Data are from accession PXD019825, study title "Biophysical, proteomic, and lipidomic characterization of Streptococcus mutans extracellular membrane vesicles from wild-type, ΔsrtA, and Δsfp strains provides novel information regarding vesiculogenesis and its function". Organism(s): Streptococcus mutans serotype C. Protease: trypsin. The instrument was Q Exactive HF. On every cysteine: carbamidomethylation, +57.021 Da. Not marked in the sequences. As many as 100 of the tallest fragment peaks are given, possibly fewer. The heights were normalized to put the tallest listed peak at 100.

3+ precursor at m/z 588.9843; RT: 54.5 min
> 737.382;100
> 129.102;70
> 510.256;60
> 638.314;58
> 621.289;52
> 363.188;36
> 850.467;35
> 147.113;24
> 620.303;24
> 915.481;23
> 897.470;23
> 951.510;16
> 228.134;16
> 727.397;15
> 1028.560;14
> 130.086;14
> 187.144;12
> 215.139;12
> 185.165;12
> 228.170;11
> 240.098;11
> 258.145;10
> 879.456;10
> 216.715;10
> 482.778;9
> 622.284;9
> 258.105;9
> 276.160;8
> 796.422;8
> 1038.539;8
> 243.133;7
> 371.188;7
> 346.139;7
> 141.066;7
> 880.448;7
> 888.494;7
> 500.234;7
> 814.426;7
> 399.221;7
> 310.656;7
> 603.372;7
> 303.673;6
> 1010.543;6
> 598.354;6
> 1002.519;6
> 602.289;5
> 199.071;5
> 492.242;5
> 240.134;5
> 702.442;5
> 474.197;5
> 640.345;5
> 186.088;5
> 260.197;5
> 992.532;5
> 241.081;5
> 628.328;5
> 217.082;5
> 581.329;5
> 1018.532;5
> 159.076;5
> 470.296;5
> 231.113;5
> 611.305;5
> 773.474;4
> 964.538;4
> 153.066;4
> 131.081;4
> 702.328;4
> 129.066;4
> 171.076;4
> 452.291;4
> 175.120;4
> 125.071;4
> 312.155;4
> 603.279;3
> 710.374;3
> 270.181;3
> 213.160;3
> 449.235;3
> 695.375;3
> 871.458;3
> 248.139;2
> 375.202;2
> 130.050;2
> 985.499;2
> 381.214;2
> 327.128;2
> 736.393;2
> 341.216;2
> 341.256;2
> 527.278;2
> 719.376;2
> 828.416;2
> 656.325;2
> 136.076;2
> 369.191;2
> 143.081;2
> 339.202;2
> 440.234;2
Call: VKLEQESTLVQFSEK (firm, 99%)
Modified residues: none; Formula: C78H129N19O27; Precursor error: +0.3 ppm; Explained intensity: 74%; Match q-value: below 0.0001; Source protein: Large ribosomal subunit protein bL9 (rplI, Q8DRS8); Protein's organism: Streptococcus mutans; Residues whose order the peaks leave open: V1-K2
Peak labels:
mz,ion
737.382,y_6
129.102,y_1-H2O
510.256,y_4
638.314,y_5
621.289,y_5-NH3
363.188,y_3
850.467,y_7
147.113,y_1
620.303,y_5-H2O
915.481,b_8
897.470,b_8-H2O
951.510,y_8
228.134,internal VQ
727.397,b_6
1028.560,b_9
130.086,y_1-NH3
187.144,internal TL-CO
215.139,internal TL
185.165,internal LV-CO
228.170,b_2
258.145,y_2-H2O
276.160,y_2
796.422,b_7-H2O
1038.539,y_9
243.133,internal LE
500.234,internal LEQE
814.426,b_7
310.656,y_5-H2O^2
1010.543,b_9-H2O
598.354,b_5
199.071,internal ES-H2O
492.242,y_4-H2O
217.082,internal ES
581.329,b_5-NH3
470.296,b_4
452.291,b_4-H2O
710.374,b_6-NH3
213.160,internal LV
449.235,b_8-H2O^2
375.202,internal VQF
736.393,b_13-H2O^2
341.216,internal LVQ
341.256,b_3
719.376,y_6-H2O
369.191,y_6^2